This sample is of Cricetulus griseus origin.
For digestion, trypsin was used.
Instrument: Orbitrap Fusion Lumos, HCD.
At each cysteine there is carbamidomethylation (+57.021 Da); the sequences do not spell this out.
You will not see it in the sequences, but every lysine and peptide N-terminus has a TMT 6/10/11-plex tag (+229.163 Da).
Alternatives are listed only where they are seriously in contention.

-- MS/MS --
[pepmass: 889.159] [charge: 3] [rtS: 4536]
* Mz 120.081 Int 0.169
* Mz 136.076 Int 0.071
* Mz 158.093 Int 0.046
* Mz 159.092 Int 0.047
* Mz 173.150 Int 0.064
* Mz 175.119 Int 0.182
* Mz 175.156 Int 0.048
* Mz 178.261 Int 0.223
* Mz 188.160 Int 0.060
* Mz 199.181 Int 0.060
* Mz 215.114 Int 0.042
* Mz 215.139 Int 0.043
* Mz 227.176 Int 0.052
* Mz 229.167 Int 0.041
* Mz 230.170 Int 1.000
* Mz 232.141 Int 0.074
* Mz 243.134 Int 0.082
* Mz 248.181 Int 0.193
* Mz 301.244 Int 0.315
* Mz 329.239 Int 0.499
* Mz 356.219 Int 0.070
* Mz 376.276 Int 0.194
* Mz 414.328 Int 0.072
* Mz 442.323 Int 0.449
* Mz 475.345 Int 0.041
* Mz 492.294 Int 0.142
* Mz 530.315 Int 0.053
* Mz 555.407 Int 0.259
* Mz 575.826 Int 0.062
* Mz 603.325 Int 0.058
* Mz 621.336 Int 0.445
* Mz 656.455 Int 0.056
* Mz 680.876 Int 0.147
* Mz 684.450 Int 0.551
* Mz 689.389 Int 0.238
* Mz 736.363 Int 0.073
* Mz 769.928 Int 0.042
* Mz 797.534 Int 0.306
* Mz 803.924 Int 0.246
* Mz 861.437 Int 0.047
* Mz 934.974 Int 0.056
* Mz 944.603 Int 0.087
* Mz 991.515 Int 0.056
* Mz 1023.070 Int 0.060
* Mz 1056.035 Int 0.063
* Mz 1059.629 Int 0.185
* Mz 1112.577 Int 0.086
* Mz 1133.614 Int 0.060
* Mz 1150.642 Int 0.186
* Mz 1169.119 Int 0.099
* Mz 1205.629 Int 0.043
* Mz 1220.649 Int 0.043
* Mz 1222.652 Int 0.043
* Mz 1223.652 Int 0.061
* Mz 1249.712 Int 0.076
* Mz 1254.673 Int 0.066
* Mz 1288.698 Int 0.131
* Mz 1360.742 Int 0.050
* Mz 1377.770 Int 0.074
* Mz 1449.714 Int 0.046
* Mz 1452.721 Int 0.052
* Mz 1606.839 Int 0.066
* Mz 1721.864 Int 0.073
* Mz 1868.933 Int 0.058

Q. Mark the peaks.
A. {"y1 +R": 175.12, "y2 +G": 232.14, "y4 +FL": 492.29, "y5 +E": 621.34, "y6 +D": 736.36, "y8 +GK": 1150.64, "y8++": 575.83, "y9 +V": 1249.71, "y10 +Q": 1377.77, "y10++": 689.39, "y12 +ND": 1606.84, "y12++": 803.92, "y13 +D": 1721.86, "y13++": 861.44, "y14 +F": 1868.93, "y14++": 934.97, "y15++ +L": 991.52, "y16++ +E": 1056.04, "y17++ +I": 1112.58, "y18++ +I": 1169.12, "b1 +V": 329.24, "b2 +I": 442.32, "b3 +I": 555.41, "b4 +E": 684.45, "b5 +L": 797.53, "b6 +F": 944.60, "b7 +D": 1059.63, "b9 +ND": 1288.70, "b14++": 1023.07, "y1-NH3": 158.09, "y2-NH3": 215.11, "y5-H2O": 603.33, "y8-NH3": 1133.61, "y10-NH3": 1360.74, "y10-NH3++": 680.88, "a1": 301.24, "a2": 414.33, "a4": 656.46, "internal II-CO": 199.18, "internal IE-CO": 215.14, "internal II": 227.18, "internal IE": 243.13, "internal IIE": 356.22, "internal GKD": 530.32, "immonium F": 120.08, "tag ion": 230.17}

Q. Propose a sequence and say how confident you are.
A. VIIELFDNDQVGKDEFLGR, probability 99%